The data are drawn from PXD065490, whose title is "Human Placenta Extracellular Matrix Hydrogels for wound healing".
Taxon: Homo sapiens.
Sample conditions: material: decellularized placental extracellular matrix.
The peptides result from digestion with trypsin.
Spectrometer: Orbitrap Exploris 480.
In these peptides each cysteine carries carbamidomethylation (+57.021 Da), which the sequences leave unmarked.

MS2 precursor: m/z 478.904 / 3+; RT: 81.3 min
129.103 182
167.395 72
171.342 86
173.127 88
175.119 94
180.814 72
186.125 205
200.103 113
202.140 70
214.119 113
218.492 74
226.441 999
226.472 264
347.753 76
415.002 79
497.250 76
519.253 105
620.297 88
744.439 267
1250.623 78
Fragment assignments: y1 = 175.119; y4 = 519.253; y5 = 620.297; b2 = 200.103
Possible identities:
* AQLENMKTESQR [0.90]
Formula: C57H99N19O22S | Explained intensity: 13% | Backbone bonds with an ion: 4 of 11 | Protein match: Huntingtin-interacting protein 1 (HIP1, O00291) | Location: 389-400 | Taxon: Homo sapiens | Measured neutral mass: 1433.690 Da | Order not fixed by the main ion series: A1-Q2, L3-K7, E9-Q11